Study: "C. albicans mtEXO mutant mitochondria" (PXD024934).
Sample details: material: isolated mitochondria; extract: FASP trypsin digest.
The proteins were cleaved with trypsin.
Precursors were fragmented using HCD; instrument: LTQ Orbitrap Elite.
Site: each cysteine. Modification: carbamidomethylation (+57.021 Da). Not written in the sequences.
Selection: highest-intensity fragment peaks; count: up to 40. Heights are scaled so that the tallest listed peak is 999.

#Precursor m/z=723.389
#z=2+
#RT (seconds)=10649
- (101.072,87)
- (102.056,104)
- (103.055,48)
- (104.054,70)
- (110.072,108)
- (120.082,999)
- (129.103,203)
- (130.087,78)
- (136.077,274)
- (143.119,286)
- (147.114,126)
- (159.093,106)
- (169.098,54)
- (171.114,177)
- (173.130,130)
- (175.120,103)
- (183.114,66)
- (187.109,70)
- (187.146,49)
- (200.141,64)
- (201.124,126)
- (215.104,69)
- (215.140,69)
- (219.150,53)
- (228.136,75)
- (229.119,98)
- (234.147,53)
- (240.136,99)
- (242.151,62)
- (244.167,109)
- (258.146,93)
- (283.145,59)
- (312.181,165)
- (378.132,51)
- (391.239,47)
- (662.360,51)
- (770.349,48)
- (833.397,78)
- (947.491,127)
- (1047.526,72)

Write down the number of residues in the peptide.
Residue count: 14.

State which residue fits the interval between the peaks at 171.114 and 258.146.
The gap amounts to 87.032; the matching residue is serine (S) at residue mass 87.032.

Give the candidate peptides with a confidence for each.
GISIQGEVGVDFPK
P(correct): 0.99
Also possible: none

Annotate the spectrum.
147.114: y1; 244.167: y2; 391.239: y3; 662.360: y6; 947.491: y9; 171.114: b2; 258.146: b3; 129.103: y1-H2O; 130.087: y1-NH3; 240.136: b3-H2O; 143.119: a2; 173.130: int(IS-CO); 183.114: int(IS-H2O); 187.109: int(VD-CO); 201.124: int(IS); 215.104: int(VD); 229.119: int(EV); 242.151: int(IQ); 101.072: imm(Q); 102.056: imm(E); 120.082: imm(F)

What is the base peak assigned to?
The identity of the m/z 120.082 peak is imm(F): the immonium ion of phenylalanine.

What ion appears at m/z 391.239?
You are looking at y3 at m/z 391.239, which corresponds to the last 3 residues (FPK), charge 1+.

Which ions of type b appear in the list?
b2 and b3.

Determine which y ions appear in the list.
y1, y2, y3, y6 and y9.